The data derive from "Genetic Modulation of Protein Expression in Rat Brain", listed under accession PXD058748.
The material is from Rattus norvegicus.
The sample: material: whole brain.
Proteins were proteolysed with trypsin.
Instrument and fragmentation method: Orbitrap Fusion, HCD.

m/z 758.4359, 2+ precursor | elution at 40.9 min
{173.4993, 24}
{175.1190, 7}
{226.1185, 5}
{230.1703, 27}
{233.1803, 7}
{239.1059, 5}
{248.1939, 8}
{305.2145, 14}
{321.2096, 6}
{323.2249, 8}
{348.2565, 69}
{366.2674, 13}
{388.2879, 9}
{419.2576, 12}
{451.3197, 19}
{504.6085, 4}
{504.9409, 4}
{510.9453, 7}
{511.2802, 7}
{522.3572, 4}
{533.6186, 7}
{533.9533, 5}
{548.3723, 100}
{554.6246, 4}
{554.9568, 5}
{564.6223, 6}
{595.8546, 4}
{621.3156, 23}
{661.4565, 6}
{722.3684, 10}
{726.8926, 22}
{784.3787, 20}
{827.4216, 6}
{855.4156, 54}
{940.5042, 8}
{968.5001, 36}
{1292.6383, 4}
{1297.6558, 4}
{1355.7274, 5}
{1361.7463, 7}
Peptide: (+304.21)-NSDYAIPK(+304.21) (secure, 99%)
Modifications: a TMTpro tag on the N-terminus and a TMTpro tag on K8
Share of listed intensity explained: 50%
Bonds covered: 6 of 7
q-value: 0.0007
Observed mass: 1514.857 Da
Annotated peaks:
* 451.3197 = y1 +K(+304.21)
* 548.3723 = y2 +P
* 661.4565 = y3 +I
* 419.2576 = b1 +(+304.21)-N
* 621.3156 = b3 +SD
* 784.3787 = b4 +Y
* 855.4156 = b5 +A
* 968.5001 = b6 +I
* 827.4216 = a5
* 940.5042 = a6
* 305.2145 = cleaved tag